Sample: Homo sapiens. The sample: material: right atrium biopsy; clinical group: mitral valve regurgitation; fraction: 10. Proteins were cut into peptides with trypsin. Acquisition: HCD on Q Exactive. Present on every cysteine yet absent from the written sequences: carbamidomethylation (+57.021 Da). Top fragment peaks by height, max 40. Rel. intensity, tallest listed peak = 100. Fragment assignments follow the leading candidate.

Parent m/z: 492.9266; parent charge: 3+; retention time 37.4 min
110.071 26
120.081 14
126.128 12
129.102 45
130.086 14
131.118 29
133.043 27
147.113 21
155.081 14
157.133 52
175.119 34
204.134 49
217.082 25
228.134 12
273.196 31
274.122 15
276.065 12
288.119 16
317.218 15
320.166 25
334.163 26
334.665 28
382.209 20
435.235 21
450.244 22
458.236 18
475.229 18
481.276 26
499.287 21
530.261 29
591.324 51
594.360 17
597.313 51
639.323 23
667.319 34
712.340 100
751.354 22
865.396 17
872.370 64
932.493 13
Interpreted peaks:
- y1, 175.119
- y3, 435.235
- y5, 591.324
- y6, 751.354
- y7, 865.396
- b5, 499.287
- y4-NH3, 475.229
- b4-H2O, 382.209
- b5-H2O, 481.276
- b6-H2O, 594.360
- imm(C(cam)), 133.043
Putative IDs:
1. QATVVLNCVGPYR 99%
Chemical formula: C64H105N19O19S
Precursor mass error: +1.7 ppm
Bonds covered: 6 of 12
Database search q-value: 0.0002
Species: Homo sapiens
Stretches of unproven order: Q1-V5, V9-G10, P11-Y12